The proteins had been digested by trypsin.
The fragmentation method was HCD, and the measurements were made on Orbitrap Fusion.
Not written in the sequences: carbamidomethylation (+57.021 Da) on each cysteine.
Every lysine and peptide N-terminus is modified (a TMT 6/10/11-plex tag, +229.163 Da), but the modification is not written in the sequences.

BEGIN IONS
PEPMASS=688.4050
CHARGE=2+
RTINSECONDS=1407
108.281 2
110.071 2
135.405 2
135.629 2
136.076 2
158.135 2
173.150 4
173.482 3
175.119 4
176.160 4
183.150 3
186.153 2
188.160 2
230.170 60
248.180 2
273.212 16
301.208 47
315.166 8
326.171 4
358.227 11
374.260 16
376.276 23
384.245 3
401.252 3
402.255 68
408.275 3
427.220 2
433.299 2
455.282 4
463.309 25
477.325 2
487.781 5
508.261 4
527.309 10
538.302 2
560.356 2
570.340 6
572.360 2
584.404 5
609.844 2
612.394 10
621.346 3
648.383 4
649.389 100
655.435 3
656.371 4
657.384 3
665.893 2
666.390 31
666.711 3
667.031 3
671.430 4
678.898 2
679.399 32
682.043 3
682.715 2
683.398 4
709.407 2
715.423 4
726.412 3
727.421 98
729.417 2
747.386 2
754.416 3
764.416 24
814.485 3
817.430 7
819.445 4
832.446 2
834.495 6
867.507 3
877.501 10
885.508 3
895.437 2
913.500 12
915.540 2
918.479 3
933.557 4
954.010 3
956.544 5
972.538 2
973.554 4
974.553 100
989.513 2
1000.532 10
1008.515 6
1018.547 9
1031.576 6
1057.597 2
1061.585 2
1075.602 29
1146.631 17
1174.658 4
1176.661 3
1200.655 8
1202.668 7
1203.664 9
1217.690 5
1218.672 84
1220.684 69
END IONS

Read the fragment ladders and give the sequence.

The precursor at m/z 688.4050 with charge 2+ has a neutral mass of 1374.795 Da.

Reading the y ions from the C-terminus, with water plus a proton (19.018) as the start:
y1 376.276: +357.258 = K(+229.16)
y2 463.309: +87.033 = S
y3 649.389: +186.080 = W
y4 764.416: +115.027 = perhaps D
y5 877.501: +113.085 = L/I
y6 974.553: +97.052 = P
y7 1075.602: +101.049 = T
Remainder from the last y ion to MH+: 300.20 = A with the terminal +229.16

The b ladder begins at 1.007 (a proton) and is read from the N-terminus:
b1 301.208: +300.201 = A with the terminal +229.16
b2 402.255: +101.047 = T
b4 612.394: +210.139 = a gap (could be L/I + P, in either order)
b5 727.421: +115.027 = perhaps D
b6 913.500: +186.079 = W
b7 1000.532: +87.032 = S
Delta mass, final b ion to full peptide (MH+ minus water): 357.26 = K(+229.16)

Sequence with mass gaps: ATPL<115.027>WSK. L is written for L/I.

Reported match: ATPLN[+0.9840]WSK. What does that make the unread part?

N[+0.9840] accounts for the 115.027 gap (calc. 115.027).
The peptide's calculated mass is 1374.791 Da.

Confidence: high, 99%
Marked peaks: 230.170 -> whole tag, 273.212 -> a(1), 301.208 -> b(1), 326.171 -> PLN[+0.9840] internal, 374.260 -> a(2), 376.276 -> y(1), 384.245 -> b(2)-H2O, 402.255 -> b(2), 427.220 -> TPLN[+0.9840] internal, 463.309 -> y(2), 487.781 -> y(6)^2, 538.302 -> y(7)^2, 612.394 -> b(4), 649.389 -> y(3), 679.399 -> precursor-H2O^2, 709.407 -> b(5)-H2O, 727.421 -> b(5), 747.386 -> y(4)-NH3, 764.416 -> y(4), 877.501 -> y(5), 885.508 -> a(6), 913.500 -> b(6), 956.544 -> y(6)-H2O, 972.538 -> a(7), 974.553 -> y(6), 1000.532 -> b(7), 1057.597 -> y(7)-H2O, 1075.602 -> y(7)